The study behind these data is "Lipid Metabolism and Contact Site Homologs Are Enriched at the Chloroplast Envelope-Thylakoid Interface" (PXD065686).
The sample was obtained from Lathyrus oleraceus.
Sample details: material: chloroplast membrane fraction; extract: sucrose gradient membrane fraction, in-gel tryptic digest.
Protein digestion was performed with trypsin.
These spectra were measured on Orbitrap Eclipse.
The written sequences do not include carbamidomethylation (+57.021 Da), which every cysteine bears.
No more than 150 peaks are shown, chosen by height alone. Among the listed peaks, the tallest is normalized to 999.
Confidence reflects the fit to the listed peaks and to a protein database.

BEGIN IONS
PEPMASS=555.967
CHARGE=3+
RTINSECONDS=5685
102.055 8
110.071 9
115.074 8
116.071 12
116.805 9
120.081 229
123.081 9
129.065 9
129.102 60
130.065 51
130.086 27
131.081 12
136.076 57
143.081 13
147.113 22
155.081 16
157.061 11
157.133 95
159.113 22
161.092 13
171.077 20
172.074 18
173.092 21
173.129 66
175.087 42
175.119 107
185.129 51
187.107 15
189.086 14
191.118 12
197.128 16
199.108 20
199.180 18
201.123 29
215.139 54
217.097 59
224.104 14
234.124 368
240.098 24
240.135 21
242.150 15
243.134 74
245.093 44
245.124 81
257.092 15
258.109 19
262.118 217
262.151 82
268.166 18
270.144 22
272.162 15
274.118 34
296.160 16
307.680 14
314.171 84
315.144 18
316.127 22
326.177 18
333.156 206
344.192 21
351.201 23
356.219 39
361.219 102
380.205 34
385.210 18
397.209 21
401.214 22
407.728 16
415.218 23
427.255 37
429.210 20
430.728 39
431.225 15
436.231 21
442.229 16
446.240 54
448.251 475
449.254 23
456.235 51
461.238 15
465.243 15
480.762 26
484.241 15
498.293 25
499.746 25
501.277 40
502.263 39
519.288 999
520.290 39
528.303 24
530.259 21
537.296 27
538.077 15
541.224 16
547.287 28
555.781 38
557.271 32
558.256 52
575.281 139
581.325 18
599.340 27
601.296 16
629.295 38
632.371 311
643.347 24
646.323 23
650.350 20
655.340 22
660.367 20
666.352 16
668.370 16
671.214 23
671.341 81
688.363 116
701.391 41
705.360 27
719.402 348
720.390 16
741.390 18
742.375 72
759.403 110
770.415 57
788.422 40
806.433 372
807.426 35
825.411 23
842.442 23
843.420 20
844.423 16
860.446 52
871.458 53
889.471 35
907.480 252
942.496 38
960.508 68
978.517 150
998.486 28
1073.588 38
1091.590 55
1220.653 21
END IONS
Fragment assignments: 175.119: y1 | 262.151: y2 | 361.219: y3 | 448.251: y4 | 519.288: y5 | 632.371: y6 | 719.402: y7 | 806.433: y8 | 907.480: y9 | 978.517: y10 | 1220.653: y12 | 262.118: b2 | 333.156: b3 | 446.240: b4 | 575.281: b5 | 688.363: b6 | 759.403: b7 | 860.446: b8 | 245.124: y2-17 | 344.192: y3-17 | 501.277: y5-18 | 502.263: y5-17 | 307.680: y6-18^2 | 701.391: y7-18 | 351.201: y7-18^2 | 788.422: y8-18 | 889.471: y9-18 | 960.508: y10-18 | 480.762: y10-18^2 | 1073.588: y11-18 | 537.296: y11-18^2 | 245.093: b2-17 | 315.144: b3-18 | 316.127: b3-17 | 429.210: b4-17 | 558.256: b5-17 | 671.341: b6-17 | 741.390: b7-18 | 742.375: b7-17 | 842.442: b8-18 | 843.420: b8-17 | 234.124: a2 | 547.287: a5 | 660.367: a6 | 155.081: int. AT-18 | 157.133: int. AL-28 | 159.113: int. SV-28 | 161.092: int. TS-28 | 171.077: int. TS-18 | 173.092: int. AT | 173.129: int. SL-28 | 185.129: int. AL | 187.107: int. SV | 189.086: int. TS | 201.123: int. SL | 215.139: int. LE-28 | 243.134: int. LE | 272.162: int. SLA | 296.160: int. ALE-18 | 314.171: int. ALE | 356.219: int. LEL | 415.218: int. ELAT | 427.255: int. ALEL | 461.238: int. FALE | 102.055: immonium E | 120.081: immonium F | 449.254: y4 iso1 | 520.290: y5 iso1 | 844.423: b8-17 iso1
Top candidate: NFALELATSSLASVSR - confident
Calculated mass: 1664.8733 Da; Intensity explained: 79%; Bonds covered: 14 of 15; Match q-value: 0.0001; From protein: GST N-terminal domain-containing protein (KIW84_010029, A0A9D5B978); Location: 75-90; Residues whose order the peaks leave open: N1-F2